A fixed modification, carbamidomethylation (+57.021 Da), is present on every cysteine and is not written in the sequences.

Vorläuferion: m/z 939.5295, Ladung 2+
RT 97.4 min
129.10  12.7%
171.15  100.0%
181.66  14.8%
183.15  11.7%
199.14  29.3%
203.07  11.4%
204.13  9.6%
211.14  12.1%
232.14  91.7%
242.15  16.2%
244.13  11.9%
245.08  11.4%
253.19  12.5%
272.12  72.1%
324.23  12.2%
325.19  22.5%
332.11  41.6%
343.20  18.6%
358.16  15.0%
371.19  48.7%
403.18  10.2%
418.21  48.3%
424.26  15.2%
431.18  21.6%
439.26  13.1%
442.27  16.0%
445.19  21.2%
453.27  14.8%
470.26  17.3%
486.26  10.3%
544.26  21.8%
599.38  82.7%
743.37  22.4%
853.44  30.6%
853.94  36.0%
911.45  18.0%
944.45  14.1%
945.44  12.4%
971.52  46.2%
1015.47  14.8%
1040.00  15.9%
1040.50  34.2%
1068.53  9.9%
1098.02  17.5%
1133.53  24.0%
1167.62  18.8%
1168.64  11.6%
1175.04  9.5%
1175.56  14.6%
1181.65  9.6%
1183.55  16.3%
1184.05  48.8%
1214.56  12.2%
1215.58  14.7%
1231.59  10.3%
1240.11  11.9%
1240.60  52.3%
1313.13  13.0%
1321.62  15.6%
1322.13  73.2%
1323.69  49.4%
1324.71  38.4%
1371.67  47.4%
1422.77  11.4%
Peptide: LGALTVGVVTRPFSFEGK
P(correct): 0.85
Other candidates: none
Modifications: none; Chemical formula: C87H140N22O24; Matched intensity: 8%; Bond coverage: 6 of 17; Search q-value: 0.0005; Protein match: Cell division protein FtsZ (ftsZ, P9WN95); Residues: 121-138; Species: Mycobacterium tuberculosis; Observed mass: 1877.044 Da; Residues whose order the peaks leave open: L1-A3, L4-T5, G7-V8, T10-E16, G17-K18
Labelled peaks: 204.13 y2, 1068.53 y9, 1167.62 y10, 1323.69 y12, 1422.77 y13, 242.15 b3, 129.10 y1-H2O
Likely interfering peptide: VVDGVVSDEIVYLTADEEDRHVVAQANSPIDADGR, charge 4, m/z 939.21; its peaks: 199.14 b2, 232.14 y2, 371.19 b4, 418.21 y4, 470.26 b5, 743.37 y7

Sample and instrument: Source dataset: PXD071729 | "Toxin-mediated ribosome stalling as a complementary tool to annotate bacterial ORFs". The sample material stems from Mycobacterium tuberculosis H37Rv. Proteolytic enzyme: trypsin. The mass spectrometer used for acquisition was Orbitrap Eclipse.